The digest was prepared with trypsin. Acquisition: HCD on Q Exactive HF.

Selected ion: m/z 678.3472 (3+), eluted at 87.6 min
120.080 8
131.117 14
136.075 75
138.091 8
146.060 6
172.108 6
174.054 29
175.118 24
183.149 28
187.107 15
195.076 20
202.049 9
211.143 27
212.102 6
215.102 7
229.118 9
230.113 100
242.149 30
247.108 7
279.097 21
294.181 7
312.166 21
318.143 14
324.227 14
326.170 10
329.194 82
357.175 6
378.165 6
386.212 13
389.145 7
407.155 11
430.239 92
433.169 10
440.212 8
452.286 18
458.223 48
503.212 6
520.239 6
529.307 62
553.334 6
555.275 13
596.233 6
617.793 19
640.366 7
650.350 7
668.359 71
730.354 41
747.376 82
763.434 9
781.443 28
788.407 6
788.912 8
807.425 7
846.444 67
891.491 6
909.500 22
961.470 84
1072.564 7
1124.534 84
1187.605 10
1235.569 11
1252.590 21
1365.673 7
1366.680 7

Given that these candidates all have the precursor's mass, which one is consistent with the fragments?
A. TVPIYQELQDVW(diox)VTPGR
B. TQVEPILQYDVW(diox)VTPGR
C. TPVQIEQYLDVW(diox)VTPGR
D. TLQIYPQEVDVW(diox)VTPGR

TQVEPILQYDVW(diox)VTPGR, labeled B. b and y ions matched: 10 for A, 18 for B, 11 for C and 9 for D.

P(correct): 0.90
Ions assigned: y1+ = 175.118 | y3+ = 329.194 | y4+ = 430.239 | y5+ = 529.307 | y6+ = 747.376 | y7+ = 846.444 | y8+ = 961.470 | y9+ = 1124.534 | y10+ = 1252.590 | y11+ = 1365.673 | y13++ = 788.407 | b2+ = 230.113 | b4+ = 458.223 | b5+ = 555.275 | b6+ = 668.359 | b7+ = 781.443 | b8+ = 909.500 | b9+ = 1072.564 | y3-NH3+ = 312.166 | y6-NH3+ = 730.354 | y10-NH3+ = 1235.569 | y10-H2O++ = 617.793 | b2-H2O+ = 212.102 | b4-H2O+ = 440.212 | b6-H2O+ = 650.350 | b7-H2O+ = 763.434 | b8-H2O+ = 891.491 | a6+ = 640.366 | internal PI-CO = 183.149 | internal DV-CO = 187.107 | internal PI = 211.143 | internal DV = 215.102 | internal VE = 229.118 | internal LQ = 242.149 | internal YD = 279.097 | internal VW(diox) = 318.143 | internal PIL = 324.227 | internal VEP = 326.170 | internal QVE = 357.175 | internal YDV = 378.165 | internal QYD = 407.155 | internal DVW(diox) = 433.169 | internal PILQ = 452.286 | internal LQYD = 520.239 | internal YDVW(diox) = 596.233 | immonium Y = 136.075 | y13++ 13C = 788.912 | y11+ 13C = 1366.680